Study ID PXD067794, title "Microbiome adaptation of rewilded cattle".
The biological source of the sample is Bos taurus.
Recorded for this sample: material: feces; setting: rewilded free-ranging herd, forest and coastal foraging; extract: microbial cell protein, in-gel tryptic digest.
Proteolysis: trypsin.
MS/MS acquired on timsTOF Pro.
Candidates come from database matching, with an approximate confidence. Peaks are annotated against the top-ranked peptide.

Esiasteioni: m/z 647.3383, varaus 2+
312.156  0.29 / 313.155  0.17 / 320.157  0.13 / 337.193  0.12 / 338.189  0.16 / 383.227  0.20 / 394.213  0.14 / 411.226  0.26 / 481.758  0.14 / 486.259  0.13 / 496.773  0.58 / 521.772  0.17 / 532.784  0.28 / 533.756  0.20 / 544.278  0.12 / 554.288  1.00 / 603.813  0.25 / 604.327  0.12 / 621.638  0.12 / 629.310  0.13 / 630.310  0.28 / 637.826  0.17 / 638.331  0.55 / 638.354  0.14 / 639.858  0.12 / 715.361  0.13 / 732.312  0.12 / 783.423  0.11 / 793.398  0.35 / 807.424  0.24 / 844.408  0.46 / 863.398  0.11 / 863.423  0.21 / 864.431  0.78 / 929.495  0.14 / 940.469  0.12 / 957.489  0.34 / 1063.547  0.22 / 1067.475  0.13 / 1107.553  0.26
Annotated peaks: 337.193 is y2+ +W(kyn)K, 807.424 is y6+, 496.773 is y8++ +GK, 1107.553 is y9+ +D, 554.288 is y9++, 603.813 is y10++ +V, 844.408 is b8+, 957.489 is b9+ +I, 320.157 is y2-NH3+, 940.469 is b9-NH3+, 929.495 is a9+, 638.331 is precursor-H2O++, 486.259 is internal KEDL
Suggested sequence: SVDGKEDLIW(kyn)K (0.85)
Mods: oxidation to kynurenine on W10; Formula: C57H92N14O20; Theoretical neutral mass: 1292.6612 Da; Error: +0.6 ppm; Share of listed intensity explained: 45%; Bond coverage: 6 of 10; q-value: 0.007